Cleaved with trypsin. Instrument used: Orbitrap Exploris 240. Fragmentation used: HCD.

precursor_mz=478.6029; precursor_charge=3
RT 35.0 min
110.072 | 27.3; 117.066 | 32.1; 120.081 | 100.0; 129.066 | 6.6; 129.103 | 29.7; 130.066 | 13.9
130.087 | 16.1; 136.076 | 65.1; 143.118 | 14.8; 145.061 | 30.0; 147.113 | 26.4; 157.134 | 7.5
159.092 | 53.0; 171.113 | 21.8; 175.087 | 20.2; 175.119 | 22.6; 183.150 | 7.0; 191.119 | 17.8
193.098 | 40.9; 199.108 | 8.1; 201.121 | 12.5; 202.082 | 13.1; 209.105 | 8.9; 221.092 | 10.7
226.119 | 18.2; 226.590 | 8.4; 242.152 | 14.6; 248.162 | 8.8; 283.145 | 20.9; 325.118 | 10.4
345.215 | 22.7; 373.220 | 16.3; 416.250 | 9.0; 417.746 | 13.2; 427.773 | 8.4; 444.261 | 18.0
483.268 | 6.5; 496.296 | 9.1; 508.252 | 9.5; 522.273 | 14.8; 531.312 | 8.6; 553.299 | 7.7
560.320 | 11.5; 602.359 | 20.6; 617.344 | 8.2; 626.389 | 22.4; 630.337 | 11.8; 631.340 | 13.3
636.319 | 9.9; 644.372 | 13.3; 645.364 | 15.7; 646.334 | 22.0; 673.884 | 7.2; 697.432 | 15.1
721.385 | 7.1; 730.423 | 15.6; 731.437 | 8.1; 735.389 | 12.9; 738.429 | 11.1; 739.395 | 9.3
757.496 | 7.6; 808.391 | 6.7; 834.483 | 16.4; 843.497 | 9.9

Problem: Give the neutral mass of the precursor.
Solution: The neutral mass is 1432.787 Da, from (m/z − 1.00728) × 3.

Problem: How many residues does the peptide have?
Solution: 14 amino acid residues.

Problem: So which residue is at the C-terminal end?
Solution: Lysine, i.e. K.

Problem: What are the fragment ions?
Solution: 147.113 y(1) | 248.162 y(2) | 345.215 y(3) | 416.250 y(4) | 626.389 y(6) | 697.432 y(7) | 834.483 y(8) | 417.746 y(8)++ | 560.320 y(10)++ | 673.884 y(13)++ | 145.061 b(2) | 202.082 b(3) | 129.103 y(1)-H2O | 130.087 y(1)-NH3 | 117.066 a(2) | 110.072 imm. H | 159.092 imm. W

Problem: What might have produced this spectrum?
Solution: SGGLWVHAPIAPTK
Conf.: 0.99

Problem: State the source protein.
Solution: (thale cress) hypothetical protein (AT9943_LOCUS9770, A0A7G2EEM9), residues 131 to 144; the same sequence is also encoded elsewhere (other genes: 3).